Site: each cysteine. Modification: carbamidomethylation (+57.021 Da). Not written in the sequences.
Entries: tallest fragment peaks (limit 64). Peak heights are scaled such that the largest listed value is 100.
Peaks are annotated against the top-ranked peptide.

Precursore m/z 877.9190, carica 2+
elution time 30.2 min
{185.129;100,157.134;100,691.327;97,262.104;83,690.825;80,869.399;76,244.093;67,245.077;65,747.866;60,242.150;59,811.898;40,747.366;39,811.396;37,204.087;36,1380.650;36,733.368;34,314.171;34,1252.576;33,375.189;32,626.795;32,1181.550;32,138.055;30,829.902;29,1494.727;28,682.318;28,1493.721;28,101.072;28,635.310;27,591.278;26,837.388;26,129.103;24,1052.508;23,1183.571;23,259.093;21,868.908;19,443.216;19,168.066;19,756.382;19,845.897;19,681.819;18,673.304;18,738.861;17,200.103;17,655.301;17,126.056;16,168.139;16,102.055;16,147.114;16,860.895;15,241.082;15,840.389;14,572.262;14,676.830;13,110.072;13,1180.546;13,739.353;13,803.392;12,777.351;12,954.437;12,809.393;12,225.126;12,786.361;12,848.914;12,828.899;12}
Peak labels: 262.104 -> y2; 375.189 -> y3; 840.389 -> y7; 954.437 -> y8; 1183.571 -> y10; 185.129 -> b2; 314.171 -> b3; 443.216 -> b4; 572.262 -> b5; 673.304 -> b6; 1052.508 -> b9; 1181.550 -> b10; 591.278 -> b10^2+; 1252.576 -> b11; 626.795 -> b11^2+; 1380.650 -> b12; 690.825 -> b12^2+; 1493.721 -> b13; 747.366 -> b13^2+; 811.396 -> b14^2+; 244.093 -> y2-H2O; 245.077 -> y2-NH3; 777.351 -> y13-NH3^2+; 655.301 -> b6-H2O; 681.819 -> b12-H2O^2+; 682.318 -> b12-NH3^2+; 738.861 -> b13-NH3^2+; 157.134 -> a2; 868.908 -> p-H2O^2+; 869.399 -> p-NH3^2+; 200.103 -> int(AQ); 241.082 -> int(EE-H2O); 242.150 -> int(QI); 259.093 -> int(EE); 101.072 -> imm Q; 102.055 -> imm E; 110.072 -> imm H; 691.327 -> b12^2+ isotope; 747.866 -> b13^2+ isotope; 811.898 -> b14^2+ isotope; 1494.727 -> b13 isotope
Peptide: ALEEETKNHEAQIQD (secure)
Mods: none; Molecular formula: C72H115N21O30; Monoisotopic mass: 1753.8119 Da; Precursor mass error: +6.6 ppm; Share of listed intensity explained: 78%; Organism: Homo sapiens; Measured neutral mass: 1753.823 Da; Peptide ends: one end was not made by the enzyme

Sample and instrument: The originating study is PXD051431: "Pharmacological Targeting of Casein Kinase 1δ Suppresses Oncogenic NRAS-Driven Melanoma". Sampled organism(s): Homo sapiens. Enzymatic digestion was performed using trypsin. Fragment spectra were generated by HCD and measured on Q Exactive.